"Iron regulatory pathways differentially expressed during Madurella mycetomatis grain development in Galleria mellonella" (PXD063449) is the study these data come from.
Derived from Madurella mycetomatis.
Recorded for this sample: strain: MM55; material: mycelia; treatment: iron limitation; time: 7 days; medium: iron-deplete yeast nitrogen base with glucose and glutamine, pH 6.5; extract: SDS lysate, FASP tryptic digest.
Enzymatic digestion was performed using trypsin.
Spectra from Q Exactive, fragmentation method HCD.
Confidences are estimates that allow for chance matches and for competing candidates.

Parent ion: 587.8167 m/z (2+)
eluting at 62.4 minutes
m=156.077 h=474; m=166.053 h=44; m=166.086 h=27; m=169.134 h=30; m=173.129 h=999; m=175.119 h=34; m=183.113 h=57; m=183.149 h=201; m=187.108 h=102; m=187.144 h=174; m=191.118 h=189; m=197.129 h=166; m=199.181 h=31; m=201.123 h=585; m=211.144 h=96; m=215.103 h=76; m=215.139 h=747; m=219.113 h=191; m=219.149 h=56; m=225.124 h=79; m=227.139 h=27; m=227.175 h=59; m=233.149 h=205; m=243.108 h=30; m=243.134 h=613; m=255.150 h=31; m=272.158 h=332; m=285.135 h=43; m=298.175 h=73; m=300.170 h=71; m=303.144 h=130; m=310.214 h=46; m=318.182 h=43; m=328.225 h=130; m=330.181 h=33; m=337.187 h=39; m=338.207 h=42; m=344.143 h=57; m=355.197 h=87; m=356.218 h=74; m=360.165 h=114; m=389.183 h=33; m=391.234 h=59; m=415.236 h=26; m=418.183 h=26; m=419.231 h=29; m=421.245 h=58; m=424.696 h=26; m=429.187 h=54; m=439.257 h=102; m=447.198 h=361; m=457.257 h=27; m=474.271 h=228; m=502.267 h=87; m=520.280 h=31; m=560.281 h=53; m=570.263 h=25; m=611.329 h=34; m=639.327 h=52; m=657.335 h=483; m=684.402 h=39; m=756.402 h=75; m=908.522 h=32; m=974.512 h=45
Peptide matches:
#1 TVAFVPISGFH | 99%
Mods: none
Monoisotopic mass: 1173.6182 Da
Intensity explained: 60%
Backbone bonds with an ion: 9 of 10
Observed mass: 1173.619 Da
Matched peaks:
m=156.077 h=474 y1; m=166.053 h=44 ?; m=166.086 h=27 ?; m=169.134 h=30 internal VP-CO; m=173.129 h=999 a2; m=175.119 h=34 ?; m=183.113 h=57 b2-H2O; m=183.149 h=201 internal PI-CO; m=187.108 h=102 ?; m=187.144 h=174 ?; m=191.118 h=189 internal AF-CO; m=197.129 h=166 internal VP; m=199.181 h=31 ?; m=201.123 h=585 b2; m=211.144 h=96 internal PI; m=215.103 h=76 ?; m=215.139 h=747 ?; m=219.113 h=191 internal AF; m=219.149 h=56 ?; m=225.124 h=79 ?; m=227.139 h=27 ?; m=227.175 h=59 ?; m=233.149 h=205 ?; m=243.108 h=30 ?; m=243.134 h=613 ?; m=255.150 h=31 ?; m=272.158 h=332 b3; m=285.135 h=43 y2-H2O; m=298.175 h=73 internal PIS; m=300.170 h=71 ?; m=303.144 h=130 y2; m=310.214 h=46 internal VPI; m=318.182 h=43 internal VAF; m=328.225 h=130 ?; m=330.181 h=33 ?; m=337.187 h=39 ?; m=338.207 h=42 ?; m=344.143 h=57 ?; m=355.197 h=87 internal PISG; m=356.218 h=74 ?; m=360.165 h=114 y3; m=389.183 h=33 ?; m=391.234 h=59 a4; m=415.236 h=26 internal AFVP; m=418.183 h=26 ?; m=419.231 h=29 b4; m=421.245 h=58 ?; m=424.696 h=26 ?; m=429.187 h=54 y4-H2O; m=439.257 h=102 ?; m=447.198 h=361 y4; m=457.257 h=27 ?; m=474.271 h=228 ?; m=502.267 h=87 internal PISGF; m=520.280 h=31 ?; m=560.281 h=53 y5; m=570.263 h=25 ?; m=611.329 h=34 ?; m=639.327 h=52 y6-H2O; m=657.335 h=483 y6; m=684.402 h=39 ?; m=756.402 h=75 y7; m=908.522 h=32 ?; m=974.512 h=45 y9